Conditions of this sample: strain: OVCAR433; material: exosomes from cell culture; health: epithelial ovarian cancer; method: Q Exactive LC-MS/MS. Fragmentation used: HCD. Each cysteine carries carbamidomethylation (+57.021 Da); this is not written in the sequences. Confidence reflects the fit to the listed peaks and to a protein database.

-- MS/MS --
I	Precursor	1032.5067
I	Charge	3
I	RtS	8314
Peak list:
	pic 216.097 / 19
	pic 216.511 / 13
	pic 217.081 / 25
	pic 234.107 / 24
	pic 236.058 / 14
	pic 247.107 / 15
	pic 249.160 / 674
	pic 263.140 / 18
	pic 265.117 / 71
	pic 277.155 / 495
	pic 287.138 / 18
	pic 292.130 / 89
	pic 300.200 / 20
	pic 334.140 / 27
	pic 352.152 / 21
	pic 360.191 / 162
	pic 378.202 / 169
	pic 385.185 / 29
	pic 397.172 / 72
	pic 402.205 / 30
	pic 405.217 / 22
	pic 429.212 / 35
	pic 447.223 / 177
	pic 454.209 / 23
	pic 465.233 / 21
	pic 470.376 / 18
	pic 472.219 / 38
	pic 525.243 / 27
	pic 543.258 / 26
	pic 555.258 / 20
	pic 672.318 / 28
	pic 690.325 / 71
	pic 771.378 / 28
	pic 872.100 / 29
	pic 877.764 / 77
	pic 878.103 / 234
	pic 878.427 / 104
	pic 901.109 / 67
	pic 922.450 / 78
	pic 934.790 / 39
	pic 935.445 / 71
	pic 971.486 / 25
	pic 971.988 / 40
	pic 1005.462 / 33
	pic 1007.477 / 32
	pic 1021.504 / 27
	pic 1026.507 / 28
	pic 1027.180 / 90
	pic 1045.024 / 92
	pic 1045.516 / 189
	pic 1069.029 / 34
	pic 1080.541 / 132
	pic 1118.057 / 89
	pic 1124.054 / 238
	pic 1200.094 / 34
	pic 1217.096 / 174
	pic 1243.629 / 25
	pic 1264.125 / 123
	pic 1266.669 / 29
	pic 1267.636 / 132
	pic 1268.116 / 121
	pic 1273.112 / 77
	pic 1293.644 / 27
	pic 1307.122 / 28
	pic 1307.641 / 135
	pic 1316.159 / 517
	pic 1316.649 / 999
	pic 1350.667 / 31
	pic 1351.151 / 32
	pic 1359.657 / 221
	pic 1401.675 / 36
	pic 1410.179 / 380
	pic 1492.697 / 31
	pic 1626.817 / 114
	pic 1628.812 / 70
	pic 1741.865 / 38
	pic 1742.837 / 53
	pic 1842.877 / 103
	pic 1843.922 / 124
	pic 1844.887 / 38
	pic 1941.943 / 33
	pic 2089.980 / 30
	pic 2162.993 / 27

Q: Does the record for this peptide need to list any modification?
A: No.

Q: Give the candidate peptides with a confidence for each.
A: {"IYTSPTWSAFVTDSSWSARKSQLVYQS": "99%"}

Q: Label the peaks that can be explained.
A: {"216.097": "y2-H2O", "217.081": "y2-NH3", "234.107": "y2", "247.107": "internal YT-H2O", "249.160": "a2", "263.140": "internal VY", "265.117": "internal YT", "277.155": "b2", "292.130": "internal YQ", "334.140": "internal YTS-H2O", "352.152": "internal YTS", "360.191": "b3-H2O", "378.202": "b3", "385.185": "internal PTW", "397.172": "y3", "447.223": "b4-H2O", "465.233": "b4", "472.219": "internal SPTW", "543.258": "internal PTWSA", "690.325": "internal PTWSAF", "971.486": "y17²⁺", "971.988": "y17²⁺ M+1", "1007.477": "b9", "1026.507": "parent-H2O³⁺", "1045.024": "y18²⁺", "1080.541": "y19²⁺", "1124.054": "y20²⁺", "1217.096": "y21²⁺", "1266.669": "y11", "1267.636": "y22²⁺", "1307.122": "y23-H2O²⁺", "1307.641": "y23-NH3²⁺", "1316.159": "y23²⁺", "1350.667": "y24-H2O²⁺", "1351.151": "y24-NH3²⁺", "1359.657": "y24²⁺", "1401.675": "y25-NH3²⁺", "1410.179": "y25²⁺", "1626.817": "y14", "1741.865": "y15", "1842.877": "y16", "1941.943": "y17"}

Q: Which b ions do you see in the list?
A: b2, b3, b4 and b9.

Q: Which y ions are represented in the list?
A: y2, y3, y11, y14, y15, y16, y17, y18, y19, y20, y21, y22, y23, y24 and y25.

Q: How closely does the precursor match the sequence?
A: From the calculated m/z, 1032.5085, an error of -1.7 ppm follows.